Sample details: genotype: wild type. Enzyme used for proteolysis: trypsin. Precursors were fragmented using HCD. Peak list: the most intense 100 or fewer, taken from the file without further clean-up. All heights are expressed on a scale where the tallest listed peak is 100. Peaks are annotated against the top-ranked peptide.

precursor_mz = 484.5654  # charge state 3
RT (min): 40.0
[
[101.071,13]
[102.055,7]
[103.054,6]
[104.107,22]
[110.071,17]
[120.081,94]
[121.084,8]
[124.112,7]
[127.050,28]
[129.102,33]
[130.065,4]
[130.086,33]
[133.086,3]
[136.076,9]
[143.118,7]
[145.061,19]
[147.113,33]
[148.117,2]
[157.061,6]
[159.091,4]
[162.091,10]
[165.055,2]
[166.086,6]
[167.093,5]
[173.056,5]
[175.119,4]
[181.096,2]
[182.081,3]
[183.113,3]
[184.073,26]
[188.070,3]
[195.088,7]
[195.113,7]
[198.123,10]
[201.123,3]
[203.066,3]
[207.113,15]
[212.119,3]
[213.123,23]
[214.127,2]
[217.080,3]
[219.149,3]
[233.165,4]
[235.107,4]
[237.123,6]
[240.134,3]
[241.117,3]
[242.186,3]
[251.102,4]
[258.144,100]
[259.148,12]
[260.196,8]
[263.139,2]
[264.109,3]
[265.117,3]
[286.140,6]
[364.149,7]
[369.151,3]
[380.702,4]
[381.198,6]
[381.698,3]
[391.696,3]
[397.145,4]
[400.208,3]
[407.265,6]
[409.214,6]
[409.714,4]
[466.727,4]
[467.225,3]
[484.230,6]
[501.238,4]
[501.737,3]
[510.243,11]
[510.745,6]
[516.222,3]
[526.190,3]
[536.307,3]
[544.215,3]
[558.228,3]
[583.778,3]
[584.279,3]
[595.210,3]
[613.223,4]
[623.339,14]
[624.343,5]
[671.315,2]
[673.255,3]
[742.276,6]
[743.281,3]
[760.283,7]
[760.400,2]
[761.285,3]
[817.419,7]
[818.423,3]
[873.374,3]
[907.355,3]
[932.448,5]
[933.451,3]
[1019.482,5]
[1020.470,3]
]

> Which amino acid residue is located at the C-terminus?
Residue: lysine (K).

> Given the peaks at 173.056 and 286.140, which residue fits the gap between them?
With a residue mass of 113.084, leucine or isoleucine (L/I) matches the gap of 113.084.

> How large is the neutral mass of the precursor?
1450.674 Da. Working: subtract the proton mass 1.00728 from the m/z, then multiply by 3.

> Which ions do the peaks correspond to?
147.113 → y1 +K
260.196 → y2 +L
407.265 → y3 +F
536.307 → y4 +E
623.339 → y5 +S
760.400 → y6 +H
380.702 → y6(2+)
817.419 → y7 +G
409.214 → y7(2+)
932.448 → y8 +D
466.727 → y8(2+)
1019.482 → y9 +S
510.243 → y9(2+)
583.778 → y10(2+) +F
173.056 → b1 +[Carbamidomethyl]-D
286.140 → b2 +L
129.102 → y1-18
130.086 → y1-17
242.186 → y2-18
400.208 → y7-18(2+)
501.238 → y9-18(2+)
145.061 → a1
258.144 → a2
167.093 → internal-GH-28
195.088 → internal-GH
203.066 → internal-SD
207.113 → internal-FS-28
217.080 → internal-SE
235.107 → internal-FS
364.149 → internal-SEF
397.145 → internal-SDGH
102.055 → imm(E)
110.071 → imm(H)
120.081 → imm(F)
121.084 → imm(F) 13C
148.117 → y1 13C
259.148 → a2 13C
409.714 → y7(2+) 13C
467.225 → y8(2+) 13C
501.737 → y9-18(2+) 13C
510.745 → y9(2+) 13C
584.279 → y10(2+) 13C
624.343 → y5 13C
818.423 → y7 13C
933.451 → y8 13C

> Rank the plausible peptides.
[Carbamidomethyl]-DLFSDGHSEFLK (0.85); else anything else (0.15)

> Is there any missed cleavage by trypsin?
Missed sites: 0.

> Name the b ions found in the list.
b1 and b2.

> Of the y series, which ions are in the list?
y1, y2, y3, y4, y5, y6, y7, y8, y9 and y10.

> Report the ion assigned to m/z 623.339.
The signal at m/z 623.339 is annotated y5: the last 5 residues (SEFLK), charge 1+.